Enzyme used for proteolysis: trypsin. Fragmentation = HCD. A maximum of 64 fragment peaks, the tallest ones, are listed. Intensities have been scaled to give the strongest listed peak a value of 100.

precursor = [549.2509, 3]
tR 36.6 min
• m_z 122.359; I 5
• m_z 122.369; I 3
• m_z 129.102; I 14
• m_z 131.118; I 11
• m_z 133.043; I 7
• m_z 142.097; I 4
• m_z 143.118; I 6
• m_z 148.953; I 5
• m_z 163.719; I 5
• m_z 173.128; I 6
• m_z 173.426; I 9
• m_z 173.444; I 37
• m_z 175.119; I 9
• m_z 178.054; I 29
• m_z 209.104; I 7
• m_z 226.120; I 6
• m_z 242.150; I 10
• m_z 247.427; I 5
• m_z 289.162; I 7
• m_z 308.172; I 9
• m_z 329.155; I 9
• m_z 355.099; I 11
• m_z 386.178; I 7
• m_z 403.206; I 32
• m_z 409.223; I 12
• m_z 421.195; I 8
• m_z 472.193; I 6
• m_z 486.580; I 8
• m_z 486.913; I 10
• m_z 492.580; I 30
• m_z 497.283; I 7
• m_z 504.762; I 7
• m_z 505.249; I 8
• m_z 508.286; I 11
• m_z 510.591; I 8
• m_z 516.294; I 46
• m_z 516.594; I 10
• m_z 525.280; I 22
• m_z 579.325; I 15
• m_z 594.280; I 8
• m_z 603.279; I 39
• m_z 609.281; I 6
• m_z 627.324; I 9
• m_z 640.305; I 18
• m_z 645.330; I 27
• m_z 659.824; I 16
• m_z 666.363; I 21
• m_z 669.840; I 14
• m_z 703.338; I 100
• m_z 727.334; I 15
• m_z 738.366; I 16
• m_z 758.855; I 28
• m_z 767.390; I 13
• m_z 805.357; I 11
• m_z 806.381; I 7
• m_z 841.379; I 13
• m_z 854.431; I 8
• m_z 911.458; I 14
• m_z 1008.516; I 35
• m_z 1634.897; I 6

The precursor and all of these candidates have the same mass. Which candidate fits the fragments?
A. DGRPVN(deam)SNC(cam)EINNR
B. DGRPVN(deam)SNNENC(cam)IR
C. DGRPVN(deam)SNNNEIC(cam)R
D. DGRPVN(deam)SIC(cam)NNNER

Select A (DGRPVN(deam)SNC(cam)EINNR).

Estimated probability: 0.99
Ion assignments: 133.043 [Imm-C(cam)]; 175.119 [y1]; 289.162 [y2]; 329.155 [b3]; 386.178 [y3-NH3]; 403.206 [y3]; 421.195 [b8++]; 497.283 [a5]; 516.294 [y4]; 525.280 [b5]; 627.324 [y5-H2O]; 640.305 [b6]; 645.330 [y5]; 727.334 [b7]; 805.357 [y6]; 841.379 [b8]